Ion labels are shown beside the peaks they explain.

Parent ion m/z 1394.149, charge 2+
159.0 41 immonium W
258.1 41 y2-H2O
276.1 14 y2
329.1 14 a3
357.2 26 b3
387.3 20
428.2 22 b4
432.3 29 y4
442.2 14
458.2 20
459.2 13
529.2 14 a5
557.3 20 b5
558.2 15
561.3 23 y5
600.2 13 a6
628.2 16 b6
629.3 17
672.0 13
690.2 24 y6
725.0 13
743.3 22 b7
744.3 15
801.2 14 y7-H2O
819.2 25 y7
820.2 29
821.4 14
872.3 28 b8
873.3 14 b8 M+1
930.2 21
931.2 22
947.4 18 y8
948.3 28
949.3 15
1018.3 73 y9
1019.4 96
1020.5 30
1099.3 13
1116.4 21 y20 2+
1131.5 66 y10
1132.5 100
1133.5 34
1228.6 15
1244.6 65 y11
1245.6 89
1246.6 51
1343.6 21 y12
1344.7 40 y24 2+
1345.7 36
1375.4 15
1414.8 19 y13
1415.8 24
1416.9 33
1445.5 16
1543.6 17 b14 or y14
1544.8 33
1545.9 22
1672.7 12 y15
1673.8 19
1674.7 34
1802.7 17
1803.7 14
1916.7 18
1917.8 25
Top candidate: VAWAEADENEEEAVILAQEEEGVEK (firm)
PTMs: none | Molecular formula: C119H183N29O48 | Calculated mass: 2786.2770 Da | Matched intensity: 43% | Bond coverage: 19 of 24 | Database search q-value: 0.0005 | Source protein: DDRGK domain-containing protein 1 (DDRGK1, Q96HY6) | Species: Homo sapiens | Residues whose order the peaks leave open: A2-W3, N9-E10, G22-V23, E24-K25

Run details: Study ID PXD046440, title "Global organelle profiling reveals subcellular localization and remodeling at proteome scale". Species listed for the study: Homo sapiens and Human coronavirus OC43. The study maps the subcellular location of human proteins by immuno-capture of organelles and subcellular structures from HEK293 cells carrying CRISPR-introduced endogenous tags, followed by mass spectrometry. It also profiles how protein localization changes after infection with coronavirus OC43. A centrifugation-based nuclear/organelle/cytosol fractionation complements the immunoprecipitations. Sample conditions: strain: HEK293; material: cells. The peptides come from proteins digested with trypsin. The peptide ions were fragmented by HCD; the mass spectrometer was Orbitrap Fusion Lumos. Low-resolution MS/MS; allow 0.5 m/z on fragment masses.